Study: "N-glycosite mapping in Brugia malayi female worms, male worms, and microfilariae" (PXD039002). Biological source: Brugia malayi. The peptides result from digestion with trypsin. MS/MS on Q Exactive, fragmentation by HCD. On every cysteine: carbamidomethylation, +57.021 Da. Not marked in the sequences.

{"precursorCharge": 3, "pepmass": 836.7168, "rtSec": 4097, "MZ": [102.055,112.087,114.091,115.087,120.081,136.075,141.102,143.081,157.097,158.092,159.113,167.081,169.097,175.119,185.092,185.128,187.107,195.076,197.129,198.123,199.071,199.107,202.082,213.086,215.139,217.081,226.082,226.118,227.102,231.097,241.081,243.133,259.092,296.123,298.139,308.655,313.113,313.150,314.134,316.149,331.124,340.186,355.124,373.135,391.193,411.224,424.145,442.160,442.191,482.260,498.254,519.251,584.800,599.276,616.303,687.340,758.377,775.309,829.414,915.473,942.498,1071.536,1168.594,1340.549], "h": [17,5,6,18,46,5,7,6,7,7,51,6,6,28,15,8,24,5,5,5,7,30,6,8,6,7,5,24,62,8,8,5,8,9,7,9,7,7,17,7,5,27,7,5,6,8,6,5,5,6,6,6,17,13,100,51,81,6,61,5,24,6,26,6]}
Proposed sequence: SVEENSETTEFSPELAAAPQSER
Confidence: very high, 99%
Could also be: n/a
Mods: none; Elemental formula: C104H162N28O44; Error: -0.6 ppm; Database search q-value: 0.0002; Protein: Bm5950, isoform a (Bm5950, A0A0J9XPZ5); Protein positions: 576-598; Order not fixed by the main ion series: S1-V2, E4-E7, T8-S12, S21-E22
Ion assignments: 102.055 imm. E | 112.087 imm. R-NH3 | 115.087 AA-CO internal | 120.081 imm. F | 143.081 AA internal | 157.097 SP-CO internal | 158.092 y1-NH3 | 159.113 a2 | 167.081 SP-H2O internal | 169.097 b2-H2O | 175.119 y1 | 185.092 SP internal | 185.128 LA internal | 187.107 b2 | 198.123 PQ-CO internal | 199.071 SE-H2O internal | 199.107 PE-CO internal | 202.082 NS internal | 213.086 ET-H2O internal | 215.139 EL-CO internal | 217.081 SE internal | 226.118 PQ internal | 227.102 PE internal | 231.097 ET internal | 241.081 EE-H2O internal | 243.133 EL internal | 259.092 EE internal | 296.123 SPE-H2O internal | 298.139 b3-H2O | 308.655 y5^2+ | 313.113 ENS-H2O internal | 313.150 PQS internal | 314.134 SPE internal | 316.149 b3 | 331.124 ENS internal | 340.186 PEL internal | 355.124 EEN-H2O internal | 373.135 EEN internal | 391.193 y3 | 411.224 PELA internal | 442.191 PQSE internal | 482.260 PELAA internal | 519.251 y4 | 584.800 y11^2+ | 599.276 y5-NH3 | 616.303 y5 | 687.340 y6 | 758.377 y7 | 775.309 b7 | 829.414 y8 | 942.498 y9 | 1071.536 y10 | 1168.594 y11 | 1340.549 b12